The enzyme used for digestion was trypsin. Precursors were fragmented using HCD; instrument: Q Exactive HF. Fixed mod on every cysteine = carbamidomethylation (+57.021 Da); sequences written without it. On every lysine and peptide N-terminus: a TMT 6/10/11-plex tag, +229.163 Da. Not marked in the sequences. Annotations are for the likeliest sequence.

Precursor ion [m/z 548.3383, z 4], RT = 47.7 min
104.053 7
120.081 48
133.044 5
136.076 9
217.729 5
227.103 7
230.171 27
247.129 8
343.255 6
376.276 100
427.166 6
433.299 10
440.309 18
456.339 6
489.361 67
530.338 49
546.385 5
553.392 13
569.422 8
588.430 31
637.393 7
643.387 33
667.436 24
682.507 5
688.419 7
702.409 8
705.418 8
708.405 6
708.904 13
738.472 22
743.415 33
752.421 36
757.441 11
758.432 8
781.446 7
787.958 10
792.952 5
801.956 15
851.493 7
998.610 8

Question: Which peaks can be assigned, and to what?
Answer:
Imm-M: 104.053
internal PE: 227.103
tag ion: 230.171
b1: 343.255
y1: 376.276
b2: 456.339
y2: 489.361
b5^2: 530.338
y3: 588.430
b7^2: 643.387
b4: 702.409
b8^2: 708.904
b9-18^2: 743.415
b9^2: 752.421
b10-18^2: 792.952
b10^2: 801.956
b11^2: 851.493

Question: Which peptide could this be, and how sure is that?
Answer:
#1 ILMDKPEMSVVLK - 99%